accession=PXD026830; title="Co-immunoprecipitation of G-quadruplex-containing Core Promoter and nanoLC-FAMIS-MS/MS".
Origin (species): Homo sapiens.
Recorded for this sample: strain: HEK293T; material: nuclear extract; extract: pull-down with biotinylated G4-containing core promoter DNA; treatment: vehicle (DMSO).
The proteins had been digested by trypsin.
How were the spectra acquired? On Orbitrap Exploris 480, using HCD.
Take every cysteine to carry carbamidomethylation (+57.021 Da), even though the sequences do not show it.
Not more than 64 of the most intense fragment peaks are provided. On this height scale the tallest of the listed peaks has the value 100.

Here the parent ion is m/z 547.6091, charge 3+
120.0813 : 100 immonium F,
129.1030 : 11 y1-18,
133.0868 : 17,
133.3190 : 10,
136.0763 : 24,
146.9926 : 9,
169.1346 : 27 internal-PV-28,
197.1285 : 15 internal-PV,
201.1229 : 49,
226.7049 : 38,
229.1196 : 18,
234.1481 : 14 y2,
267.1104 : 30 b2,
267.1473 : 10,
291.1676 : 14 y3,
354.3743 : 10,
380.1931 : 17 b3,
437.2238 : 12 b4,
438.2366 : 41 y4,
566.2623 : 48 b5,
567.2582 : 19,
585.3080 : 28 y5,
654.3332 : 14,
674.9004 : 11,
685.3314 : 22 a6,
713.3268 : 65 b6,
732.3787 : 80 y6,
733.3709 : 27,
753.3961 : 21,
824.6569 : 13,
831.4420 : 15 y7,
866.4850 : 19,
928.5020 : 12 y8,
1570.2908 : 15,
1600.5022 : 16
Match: HEIGEFPVFFFGSK - 0.99
Elemental formula: C81H109N17O20
Theoretical neutral mass: 1639.8035 Da
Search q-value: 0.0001
From protein: Histone-lysine N-methyltransferase NSD2 (NSD2, O96028)
Location: 913-926